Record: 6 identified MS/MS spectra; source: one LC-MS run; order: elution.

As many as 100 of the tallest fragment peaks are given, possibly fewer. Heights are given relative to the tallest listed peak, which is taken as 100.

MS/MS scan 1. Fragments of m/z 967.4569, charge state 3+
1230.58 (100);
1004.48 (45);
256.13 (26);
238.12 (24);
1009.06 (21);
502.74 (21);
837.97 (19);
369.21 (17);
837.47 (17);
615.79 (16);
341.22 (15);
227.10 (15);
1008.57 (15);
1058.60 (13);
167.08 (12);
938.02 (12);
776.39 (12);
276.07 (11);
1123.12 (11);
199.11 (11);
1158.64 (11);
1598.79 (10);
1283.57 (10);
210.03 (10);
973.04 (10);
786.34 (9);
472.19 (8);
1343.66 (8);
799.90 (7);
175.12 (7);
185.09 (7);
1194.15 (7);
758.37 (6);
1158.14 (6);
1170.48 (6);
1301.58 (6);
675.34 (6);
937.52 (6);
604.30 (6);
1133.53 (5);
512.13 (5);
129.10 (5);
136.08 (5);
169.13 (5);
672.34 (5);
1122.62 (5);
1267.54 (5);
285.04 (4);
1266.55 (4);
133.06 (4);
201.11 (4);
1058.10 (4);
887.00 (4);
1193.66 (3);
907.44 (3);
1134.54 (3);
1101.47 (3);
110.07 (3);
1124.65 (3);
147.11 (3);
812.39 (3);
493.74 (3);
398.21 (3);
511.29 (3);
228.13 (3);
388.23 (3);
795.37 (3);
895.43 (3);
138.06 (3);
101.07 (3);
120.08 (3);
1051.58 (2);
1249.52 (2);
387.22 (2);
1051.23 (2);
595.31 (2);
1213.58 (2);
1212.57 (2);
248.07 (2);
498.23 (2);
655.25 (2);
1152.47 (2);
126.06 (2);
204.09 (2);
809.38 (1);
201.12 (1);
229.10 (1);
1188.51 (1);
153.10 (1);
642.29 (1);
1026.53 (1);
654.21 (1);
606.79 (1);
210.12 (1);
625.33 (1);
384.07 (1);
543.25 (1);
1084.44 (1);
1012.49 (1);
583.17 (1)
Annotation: 1230.58 y12; 1004.48 y10; 256.13 int(PSA); 238.12 int(PSA-H2O); 502.74 y10++; 369.21 int(IPSA); 615.79 y12++; 227.10 int(PE); 167.08 int(PS-H2O); 776.39 y8; 276.07 b2; 199.11 int(PE-CO); 1598.79 y16; 1283.57 b12-H2O; 786.34 b7; 472.19 b4; 1343.66 y13; 799.90 y16++; 175.12 y1; 185.09 int(PS); 1170.48 b11-H2O; 1301.58 b12; 675.34 y7; 604.30 y6; 1133.53 y11; 672.34 y13++; 201.11 int(PM-CO); 907.44 y9; 1101.47 b10; 493.74 y10-H2O++; 398.21 int(PVSN); 511.29 int(PVSNI); 228.13 int(NI); 388.23 y4; 595.31 int(PSALPE); 1213.58 y12-H2O M+1; 1212.57 y12-H2O; 248.07 a2; 655.25 b6-H2O; 201.12 int(SI); 229.10 int(PM); 606.79 y12-H2O++; 625.33 int(PVSNIN); 1084.44 b10-NH3
Hits:
* DC[+57.0215]PVSNINNSSIPSALPEPMTASEAAAR with an M+1 precursor: good
Explained intensity: 61%
Bonds covered: 15 of 27

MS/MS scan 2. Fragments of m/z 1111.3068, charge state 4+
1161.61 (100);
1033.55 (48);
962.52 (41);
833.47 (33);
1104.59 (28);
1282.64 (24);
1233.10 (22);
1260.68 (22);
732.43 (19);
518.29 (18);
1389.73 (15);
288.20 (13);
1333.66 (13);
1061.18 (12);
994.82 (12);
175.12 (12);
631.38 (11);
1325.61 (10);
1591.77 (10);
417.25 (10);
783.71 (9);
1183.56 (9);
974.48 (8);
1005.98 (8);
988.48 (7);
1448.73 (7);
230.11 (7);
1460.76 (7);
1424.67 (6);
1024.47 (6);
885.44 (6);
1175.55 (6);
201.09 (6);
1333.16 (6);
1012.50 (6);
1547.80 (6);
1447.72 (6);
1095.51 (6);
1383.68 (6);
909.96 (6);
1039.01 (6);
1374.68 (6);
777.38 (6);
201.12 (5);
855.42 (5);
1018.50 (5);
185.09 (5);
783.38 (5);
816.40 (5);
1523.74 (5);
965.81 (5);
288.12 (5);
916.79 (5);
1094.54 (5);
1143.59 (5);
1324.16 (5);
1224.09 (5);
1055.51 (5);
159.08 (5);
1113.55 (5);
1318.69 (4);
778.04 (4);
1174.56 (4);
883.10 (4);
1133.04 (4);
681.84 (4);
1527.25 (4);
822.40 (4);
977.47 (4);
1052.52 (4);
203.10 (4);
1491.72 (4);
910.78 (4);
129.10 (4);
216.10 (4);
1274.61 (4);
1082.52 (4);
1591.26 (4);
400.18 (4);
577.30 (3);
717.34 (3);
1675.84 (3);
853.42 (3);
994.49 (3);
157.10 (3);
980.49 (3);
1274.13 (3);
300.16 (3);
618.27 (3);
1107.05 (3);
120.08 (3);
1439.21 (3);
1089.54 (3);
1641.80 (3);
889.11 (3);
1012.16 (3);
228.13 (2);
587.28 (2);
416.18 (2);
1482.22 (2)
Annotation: 1161.61 y11; 1033.55 y9; 962.52 y8; 833.47 y7; 1104.59 y10; 1282.64 b21++; 1233.10 b20++; 1260.68 y12; 732.43 y6; 518.29 y4; 1389.73 y13; 288.20 y2; 1333.66 b22++ M+1; 1061.18 b27+++; 994.82 b25+++ M+1; 175.12 y1; 631.38 y5; 1591.77 b27++ M+1; 417.25 y3; 1183.56 b19++; 974.48 b15++; 230.11 int(TQ); 1460.76 y14; 885.44 b7; 201.09 int(AE); 1333.16 b22++; 1547.80 y15; 1447.72 b24++; 1383.68 b23++; 909.96 b14++; 1039.01 b16++; 1374.68 b23-H2O++; 201.12 int(TV); 855.42 b21+++; 185.09 int(TT-H2O); 288.12 int(SAE); 1143.59 y11-H2O; 1324.16 b22-H2O++; 1224.09 b20-H2O++; 159.08 int(SA); 1174.56 b19-H2O++; 1133.04 b18++; 681.84 b10++; 822.40 b20+++; 203.10 int(TT); 129.10 int(VG-CO); 216.10 int(SQ); 1082.52 b17++; 1591.26 b27++; 1675.84 y16; 853.42 b13++; 994.49 b25+++; 157.10 int(VG); 980.49 y19-NH3++; 1274.13 b21-NH3++; 300.16 int(AEV); 1439.21 b24-NH3++; 889.11 b22+++; 228.13 int(VGA); 416.18 int(QSAE); 1482.22 b25-H2O++
Hits:
* KNREELDKYWSQQIEESTTVVTTQSAEVGAAETTLTELR with an M+1 precursor: good
Explained intensity: 77%
Bonds covered: 28 of 38

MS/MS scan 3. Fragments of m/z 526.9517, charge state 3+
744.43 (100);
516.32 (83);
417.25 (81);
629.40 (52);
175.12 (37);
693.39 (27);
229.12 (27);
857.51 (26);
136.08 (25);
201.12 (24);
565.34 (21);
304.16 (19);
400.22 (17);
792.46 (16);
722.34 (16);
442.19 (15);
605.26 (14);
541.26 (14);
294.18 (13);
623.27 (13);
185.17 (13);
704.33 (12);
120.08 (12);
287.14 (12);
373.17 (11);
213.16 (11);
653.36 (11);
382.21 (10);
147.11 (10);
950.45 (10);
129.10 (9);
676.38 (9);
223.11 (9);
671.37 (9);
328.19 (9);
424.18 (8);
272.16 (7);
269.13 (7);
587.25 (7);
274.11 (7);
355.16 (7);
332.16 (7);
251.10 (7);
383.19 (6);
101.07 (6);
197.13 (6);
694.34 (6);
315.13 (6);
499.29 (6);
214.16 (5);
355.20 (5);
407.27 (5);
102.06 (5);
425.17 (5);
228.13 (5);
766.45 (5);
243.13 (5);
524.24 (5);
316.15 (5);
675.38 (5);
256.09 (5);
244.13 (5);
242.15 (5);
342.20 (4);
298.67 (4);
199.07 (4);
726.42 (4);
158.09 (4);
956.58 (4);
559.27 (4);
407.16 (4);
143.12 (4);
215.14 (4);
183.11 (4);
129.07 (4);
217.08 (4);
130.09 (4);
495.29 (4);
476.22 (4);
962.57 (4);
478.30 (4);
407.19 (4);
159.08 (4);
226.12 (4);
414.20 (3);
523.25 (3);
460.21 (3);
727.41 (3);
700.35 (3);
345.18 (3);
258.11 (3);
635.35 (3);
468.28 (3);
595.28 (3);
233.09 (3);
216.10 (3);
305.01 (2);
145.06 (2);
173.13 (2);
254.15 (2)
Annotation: 744.43 y6; 516.32 y4; 417.25 y3; 629.40 y5; 175.12 y1; 229.12 int(EV); 857.51 y7; 136.08 imm Y; 201.12 int(EV-CO); 304.16 y2; 400.22 y3-NH3; 722.34 b7; 605.26 b6-H2O; 623.27 b6; 185.17 int(VI-CO); 704.33 b7-H2O; 287.14 y2-NH3; 373.17 int(VGSE); 213.16 int(VI); 950.45 b9; 223.11 a2; 328.19 int(VID); 274.11 int(GSE); 332.16 b3-H2O; 251.10 b2; 694.34 a7; 499.29 y4-NH3; 102.06 imm E; 243.13 int(LE); 316.15 int(SEV); 256.09 int(GSE-H2O); 244.13 int(SVG); 342.20 int(EVI); 199.07 int(SE-H2O); 726.42 y6-H2O; 158.09 y1-NH3; 956.58 y8; 215.14 int(LE-CO); 217.08 int(SE); 476.22 b5-H2O; 407.19 b4; 226.12 int(SVG-H2O); 727.41 y6-NH3; 595.28 a6; 233.09 b2-H2O; 145.06 int(GS)
Hits:
* YSVGSEVIDLVLER: firm
Explained intensity: 67%
Bonds covered: 10 of 13
Likely also present: QIASLTGLVQSALFK (3+), giving 147.11 y1; 242.15 b2; 294.18 y2; 407.27 y3; 478.30 y4; 565.34 y5; 671.37 b7; 693.39 y6; 792.46 y7; 962.57 y9

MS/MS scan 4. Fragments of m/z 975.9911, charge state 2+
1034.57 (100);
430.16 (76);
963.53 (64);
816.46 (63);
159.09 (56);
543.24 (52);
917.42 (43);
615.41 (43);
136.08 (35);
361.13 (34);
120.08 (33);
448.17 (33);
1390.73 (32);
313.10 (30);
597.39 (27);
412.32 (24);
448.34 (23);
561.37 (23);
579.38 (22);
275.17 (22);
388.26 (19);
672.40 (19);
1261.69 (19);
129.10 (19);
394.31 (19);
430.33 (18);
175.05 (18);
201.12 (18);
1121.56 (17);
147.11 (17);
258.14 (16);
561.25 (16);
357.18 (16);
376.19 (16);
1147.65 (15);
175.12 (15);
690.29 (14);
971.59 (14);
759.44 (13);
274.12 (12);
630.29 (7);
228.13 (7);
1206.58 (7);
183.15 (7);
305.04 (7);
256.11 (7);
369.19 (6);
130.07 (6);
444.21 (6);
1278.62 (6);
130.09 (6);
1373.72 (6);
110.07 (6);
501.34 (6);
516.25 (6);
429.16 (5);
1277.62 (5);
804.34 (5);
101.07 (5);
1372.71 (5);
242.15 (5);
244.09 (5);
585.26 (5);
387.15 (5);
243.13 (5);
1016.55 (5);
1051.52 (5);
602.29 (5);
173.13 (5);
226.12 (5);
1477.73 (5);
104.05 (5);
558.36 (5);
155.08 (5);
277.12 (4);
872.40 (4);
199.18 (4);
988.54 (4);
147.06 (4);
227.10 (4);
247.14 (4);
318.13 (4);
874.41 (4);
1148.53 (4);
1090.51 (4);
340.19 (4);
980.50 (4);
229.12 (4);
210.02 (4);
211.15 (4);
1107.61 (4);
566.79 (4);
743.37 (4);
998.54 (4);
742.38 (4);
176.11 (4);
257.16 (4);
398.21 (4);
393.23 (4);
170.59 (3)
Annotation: 1034.57 y11; 430.16 b3-H2O; 963.53 y10; 816.46 y9; 159.09 imm W; 543.24 b4-H2O; 917.42 b7; 361.13 b2; 120.08 imm F; 448.17 b3; 1390.73 y14; 275.17 y2; 388.26 y3; 672.40 y7; 1261.69 y13; 129.10 y1-H2O; 175.05 b1; 201.12 int(SI); 147.11 y1; 258.14 y2-NH3; 561.25 b4; 357.18 int(IEN); 1147.65 y12; 690.29 b5; 759.44 y8; 274.12 int(WS); 228.13 int(NI); 256.11 int(WS-H2O); 444.21 int(SIEN); 130.09 y1-NH3; 501.34 y4; 516.25 int(WSIE); 804.34 b6; 101.07 imm Q; 242.15 int(LQ); 244.09 int(EN); 243.13 int(IE); 1016.55 y11-H2O; 173.13 int(SI-CO); 104.05 imm M; 558.36 y5; 147.06 a1; 257.16 y2-H2O
Hits:
* [+43.0058]-MWSIENIAFGSGGGLLQK: firm
Explained intensity: 64%
Bonds covered: 16 of 17

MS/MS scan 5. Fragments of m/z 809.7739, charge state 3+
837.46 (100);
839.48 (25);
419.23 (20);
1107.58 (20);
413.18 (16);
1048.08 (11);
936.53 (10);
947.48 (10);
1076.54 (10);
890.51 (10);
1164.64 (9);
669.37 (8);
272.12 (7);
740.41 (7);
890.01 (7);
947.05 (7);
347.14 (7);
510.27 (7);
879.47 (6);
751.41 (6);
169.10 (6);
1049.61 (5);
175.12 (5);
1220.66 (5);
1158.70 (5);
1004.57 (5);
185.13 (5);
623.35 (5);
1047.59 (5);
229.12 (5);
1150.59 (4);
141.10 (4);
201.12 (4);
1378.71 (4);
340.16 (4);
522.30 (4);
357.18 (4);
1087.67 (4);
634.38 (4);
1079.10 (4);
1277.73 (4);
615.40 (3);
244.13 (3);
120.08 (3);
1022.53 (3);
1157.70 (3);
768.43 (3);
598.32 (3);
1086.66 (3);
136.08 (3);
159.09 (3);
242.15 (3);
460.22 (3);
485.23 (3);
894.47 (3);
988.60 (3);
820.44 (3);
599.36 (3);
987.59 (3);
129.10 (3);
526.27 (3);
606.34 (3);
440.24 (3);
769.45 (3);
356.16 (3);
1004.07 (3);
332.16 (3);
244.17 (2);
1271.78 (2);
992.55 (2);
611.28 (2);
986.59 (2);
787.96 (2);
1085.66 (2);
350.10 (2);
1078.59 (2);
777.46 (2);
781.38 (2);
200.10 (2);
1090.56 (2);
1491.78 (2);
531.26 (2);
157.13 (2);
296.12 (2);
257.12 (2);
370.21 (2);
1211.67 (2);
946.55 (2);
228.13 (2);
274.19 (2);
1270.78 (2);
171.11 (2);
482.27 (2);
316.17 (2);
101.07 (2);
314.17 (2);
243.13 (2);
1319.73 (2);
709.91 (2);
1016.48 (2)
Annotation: 837.46 y7; 419.23 y7++; 936.53 y8; 1164.64 y10; 669.37 y5; 272.12 b3; 740.41 y6; 510.27 int(PGGQGL); 1049.61 y9; 175.12 y1; 1150.59 b12; 1378.71 b14; 340.16 int(PGGQ); 522.30 y4; 357.18 int(QLD); 1277.73 y11; 244.13 a3; 120.08 imm F; 1022.53 b11; 485.23 int(QQLD); 894.47 b10; 820.44 y7-NH3; 992.55 y18-H2O++; 611.28 b7; 781.38 b9; 1491.78 b15; 370.21 int(LQQ); 316.17 int(PAF); 101.07 imm Q
Hits:
* GDVPGGQGLLQQLDLVPAFSLFR: firm
Explained intensity: 44%
Bonds covered: 14 of 22

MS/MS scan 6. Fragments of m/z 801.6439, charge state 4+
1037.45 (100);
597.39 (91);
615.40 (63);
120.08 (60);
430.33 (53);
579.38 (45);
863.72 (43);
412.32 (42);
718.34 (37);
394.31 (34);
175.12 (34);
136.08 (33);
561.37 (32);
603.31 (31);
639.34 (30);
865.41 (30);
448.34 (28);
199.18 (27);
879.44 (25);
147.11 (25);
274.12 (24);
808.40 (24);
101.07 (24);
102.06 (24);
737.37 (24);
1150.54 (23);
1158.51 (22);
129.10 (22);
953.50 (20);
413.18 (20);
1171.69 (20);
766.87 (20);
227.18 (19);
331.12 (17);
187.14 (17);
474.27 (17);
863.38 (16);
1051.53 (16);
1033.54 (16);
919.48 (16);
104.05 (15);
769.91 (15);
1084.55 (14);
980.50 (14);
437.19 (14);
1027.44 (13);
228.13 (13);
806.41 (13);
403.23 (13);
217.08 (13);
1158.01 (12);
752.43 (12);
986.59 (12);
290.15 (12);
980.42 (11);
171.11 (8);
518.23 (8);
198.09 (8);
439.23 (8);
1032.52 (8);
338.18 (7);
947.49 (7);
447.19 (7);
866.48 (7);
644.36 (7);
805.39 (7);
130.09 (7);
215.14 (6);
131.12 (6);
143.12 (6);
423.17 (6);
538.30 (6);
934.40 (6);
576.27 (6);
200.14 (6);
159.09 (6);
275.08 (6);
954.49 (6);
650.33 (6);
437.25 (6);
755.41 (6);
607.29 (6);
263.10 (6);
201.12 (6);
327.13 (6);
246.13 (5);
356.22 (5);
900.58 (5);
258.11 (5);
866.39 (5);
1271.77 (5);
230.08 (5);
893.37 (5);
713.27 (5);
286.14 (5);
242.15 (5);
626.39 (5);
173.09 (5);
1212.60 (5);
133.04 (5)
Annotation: 1037.45 y9; 120.08 imm F; 718.34 y6; 175.12 y1; 603.31 y5; 865.41 y7; 101.07 imm Q; 102.06 imm E; 1150.54 y10; 331.12 int(NDT); 187.14 a2; 474.27 y4; 919.48 b17++; 403.23 y3; 290.15 y2; 338.18 int(ISH); 215.14 b2; 934.40 b9; 437.25 int(SHIV); 286.14 int(IGD); 133.04 imm C(cam)
Hits:
* LTC[+57.0215]NDTSAALLISHIVQSEIGDFDEALDR: good
Explained intensity: 28%
Bonds covered: 12 of 28

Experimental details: Species of origin: Homo sapiens. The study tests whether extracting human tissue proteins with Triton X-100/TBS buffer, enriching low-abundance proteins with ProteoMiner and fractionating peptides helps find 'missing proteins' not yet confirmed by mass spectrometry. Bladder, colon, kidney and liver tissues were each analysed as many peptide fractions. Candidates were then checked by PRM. Recorded for this sample: material: kidney tissue; method: LC-MS/MS, Q Exactive HF. Protease used: trypsin. Dissociation method: HCD.